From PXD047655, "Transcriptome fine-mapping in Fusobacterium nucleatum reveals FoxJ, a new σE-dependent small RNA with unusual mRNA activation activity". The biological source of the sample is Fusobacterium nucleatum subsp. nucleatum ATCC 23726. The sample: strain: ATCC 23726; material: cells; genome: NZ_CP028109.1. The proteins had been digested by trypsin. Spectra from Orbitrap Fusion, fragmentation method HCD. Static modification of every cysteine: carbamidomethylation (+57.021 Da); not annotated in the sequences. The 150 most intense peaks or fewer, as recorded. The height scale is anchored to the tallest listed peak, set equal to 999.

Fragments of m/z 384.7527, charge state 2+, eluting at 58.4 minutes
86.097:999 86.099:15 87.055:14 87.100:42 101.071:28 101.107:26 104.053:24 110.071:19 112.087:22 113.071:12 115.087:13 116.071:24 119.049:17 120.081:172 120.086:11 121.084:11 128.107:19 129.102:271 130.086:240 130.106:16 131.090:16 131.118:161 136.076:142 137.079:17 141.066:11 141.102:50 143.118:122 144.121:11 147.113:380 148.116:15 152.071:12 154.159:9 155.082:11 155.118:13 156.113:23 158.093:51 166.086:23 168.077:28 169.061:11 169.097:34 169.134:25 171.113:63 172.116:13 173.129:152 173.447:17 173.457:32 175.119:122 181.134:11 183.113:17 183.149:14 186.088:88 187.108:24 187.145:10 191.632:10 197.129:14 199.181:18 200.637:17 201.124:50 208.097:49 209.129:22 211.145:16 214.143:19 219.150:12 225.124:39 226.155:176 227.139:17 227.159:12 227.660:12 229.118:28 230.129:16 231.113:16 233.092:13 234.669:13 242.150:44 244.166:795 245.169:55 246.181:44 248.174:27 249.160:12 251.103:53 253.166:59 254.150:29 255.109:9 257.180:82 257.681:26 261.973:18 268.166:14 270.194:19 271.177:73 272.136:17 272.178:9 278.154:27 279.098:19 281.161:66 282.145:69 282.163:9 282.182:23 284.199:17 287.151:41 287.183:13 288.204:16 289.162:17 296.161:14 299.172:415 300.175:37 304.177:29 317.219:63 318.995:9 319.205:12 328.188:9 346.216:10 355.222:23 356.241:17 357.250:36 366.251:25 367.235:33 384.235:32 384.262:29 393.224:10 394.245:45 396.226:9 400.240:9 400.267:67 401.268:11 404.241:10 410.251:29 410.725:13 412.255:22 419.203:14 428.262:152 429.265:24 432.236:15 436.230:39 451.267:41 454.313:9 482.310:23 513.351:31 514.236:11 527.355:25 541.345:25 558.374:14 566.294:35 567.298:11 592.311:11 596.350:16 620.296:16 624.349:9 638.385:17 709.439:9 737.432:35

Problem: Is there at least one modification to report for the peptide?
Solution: No, there is none to report.

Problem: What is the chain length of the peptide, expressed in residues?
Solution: It contains 7 residues.

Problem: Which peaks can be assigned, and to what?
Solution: immonium L/I (86.10); y2 (244.17); b3 (299.17); y1 (147.11); y1-18 (129.10); y1-17 (130.09); y2-18 (226.16); int(GL-28) (143.12); int(QG) (186.09); a3 (271.18); b3-17 (282.15); b3-18 (281.16); int(GL) (171.11); y2+i (245.17); int(QG-28) (158.09); b4-18 (394.25); b2 (242.15); immonium L/I+i (87.10); b2-17 (225.12); b3+i (300.18); y3 (357.25); a4 (384.26); immonium Q (101.07); immonium K (101.11); y5 (527.36); b4 (412.26); int(GLI) (284.20); y2-17 (227.14); y6-17 (638.39); y1-18+i (130.11); y1-17+i (131.09); int(IP) (211.15); y1+i (148.12); int(IP-28) (183.15); int(GL)+i (172.12); y2-18+i (227.16); int(GL-28)+i (144.12); b3-18+i (282.16); a3+i (272.18)

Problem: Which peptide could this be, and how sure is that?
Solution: IQGLIPK
Confidence in the match: fairly high

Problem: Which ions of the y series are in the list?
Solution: y1, y2, y3 and y5.

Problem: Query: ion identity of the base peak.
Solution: The peak at m/z 86.097 comes from immonium L/I, that is, the immonium ion of leucine or isoleucine.